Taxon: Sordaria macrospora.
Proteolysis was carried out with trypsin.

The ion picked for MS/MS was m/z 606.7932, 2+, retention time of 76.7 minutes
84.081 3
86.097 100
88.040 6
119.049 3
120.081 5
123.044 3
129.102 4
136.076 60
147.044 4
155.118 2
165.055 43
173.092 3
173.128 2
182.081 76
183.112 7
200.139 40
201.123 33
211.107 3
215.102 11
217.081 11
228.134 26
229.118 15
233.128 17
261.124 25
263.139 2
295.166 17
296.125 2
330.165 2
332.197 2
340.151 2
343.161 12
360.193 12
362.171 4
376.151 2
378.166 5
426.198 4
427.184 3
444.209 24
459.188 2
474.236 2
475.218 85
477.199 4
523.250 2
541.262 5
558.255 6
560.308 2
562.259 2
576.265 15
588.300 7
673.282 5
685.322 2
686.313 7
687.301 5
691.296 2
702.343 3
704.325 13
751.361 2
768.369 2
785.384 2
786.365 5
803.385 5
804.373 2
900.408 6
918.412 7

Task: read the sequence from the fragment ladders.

The precursor sits at m/z 606.7932 with charge 2+, so the neutral mass is 1211.572 Da.

b series | from N-terminus | start H+ (1.007):
b2 228.134: +227.127 = perhaps A + R, or L/I + N, or Q + V (order unknown)
b3 343.161: +115.027 = D
b4 444.209: +101.048 = T
b5 541.262: +97.053 = P
b6 704.325: +163.063 = Y
b7 803.385: +99.060 = V
b8 918.412: +115.027 = D
Whole peptide (MH+, less water) minus the last b ion: 276.16 = perhaps L/I + Y (order unknown)

Partial sequence: (227.127 Da)DTPYVD(276.16 Da).

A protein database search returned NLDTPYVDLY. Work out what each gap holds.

The gap of 227.127 is NL, calculated 227.127.
The gap of 276.16 is LY, calculated 276.147.
Its calculated mass is 1211.571 Da, and the precursor gives 1211.572.

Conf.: firm
Fragment assignments: {"imm L/I": 86.097, "imm D": 88.040, "imm Y": 136.076, "y1": 182.081, "a2": 200.139, "LD-CO internal": 201.123, "b2-NH3": 211.107, "VD internal": 215.102, "DT internal": 217.081, "b2": 228.134, "LD internal": 229.118, "PY-CO internal": 233.128, "PY internal": 261.124, "YV internal": 263.139, "y2": 295.166, "LDT internal": 330.165, "b3": 343.161, "PYV internal": 360.193, "TPY internal": 362.171, "YVD internal": 378.166, "b4-H2O": 426.198, "b4-NH3": 427.184, "b4": 444.209, "PYVD internal": 475.218, "DTPY internal": 477.199, "b5-H2O": 523.250, "b5": 541.262, "PYVDL internal": 588.300, "b6-H2O": 686.313, "b6-NH3": 687.301, "b6": 704.325, "y6-H2O": 751.361, "b7-H2O": 785.384, "b7-NH3": 786.365, "b7": 803.385, "b8-H2O": 900.408, "b8": 918.412}